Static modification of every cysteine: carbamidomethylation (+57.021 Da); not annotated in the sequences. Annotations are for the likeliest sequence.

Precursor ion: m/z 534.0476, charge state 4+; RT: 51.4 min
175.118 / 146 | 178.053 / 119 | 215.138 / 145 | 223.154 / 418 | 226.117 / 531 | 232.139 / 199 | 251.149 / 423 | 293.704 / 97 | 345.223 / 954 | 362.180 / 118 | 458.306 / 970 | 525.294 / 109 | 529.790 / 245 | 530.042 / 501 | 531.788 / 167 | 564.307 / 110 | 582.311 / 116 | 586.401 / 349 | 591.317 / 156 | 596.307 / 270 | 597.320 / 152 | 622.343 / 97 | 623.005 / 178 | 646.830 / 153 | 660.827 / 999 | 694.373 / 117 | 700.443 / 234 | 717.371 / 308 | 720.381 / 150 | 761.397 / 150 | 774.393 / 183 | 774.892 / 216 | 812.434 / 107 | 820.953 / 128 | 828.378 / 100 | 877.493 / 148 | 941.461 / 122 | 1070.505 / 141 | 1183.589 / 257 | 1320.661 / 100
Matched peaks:
175.118 → y1 +R
232.139 → y2 +G
345.223 → y3 +L
458.306 → y4 +L
586.401 → y5 +K
293.704 → y5(2+)
700.443 → y6 +N
820.953 → y14(2+)
877.493 → y15(2+) +L
251.149 → b2 +HL
564.307 → b5 +Q(deam)LA
531.788 → b9(2+)
596.307 → b10(2+) +E
660.827 → b11(2+) +E
717.371 → b12(2+) +L
774.393 → b13(2+) +N
720.381 → y12-NH3(2+)
812.434 → y14-NH3(2+)
362.180 → b3-H2O
223.154 → a2
529.790 → precursor-NH3(4+)
530.042 → precursor-NH3(4+) M+1
774.892 → b13(2+) M+1
Best match: HLQ(deam)LAIRNDEELNKLLGR (0.99)
Elemental formula: C92H157N29O29
Monoisotopic mass: 2132.1702 Da
Bonds covered: 13 of 17
Precursor neutral mass: 2132.161 Da
Order taken from the database: H1-L2, I6-D9

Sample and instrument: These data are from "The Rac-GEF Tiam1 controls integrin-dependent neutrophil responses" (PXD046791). Source organism: Mus musculus. Sample details: material: neutrophils; treatment: fMLP; bait GST-Rac1-G15A; extract: GST-Rac1-G15A pull-down, high-pH reversed-phase fractions. Protein cleavage by trypsin. Acquisition: HCD on Orbitrap Fusion Lumos.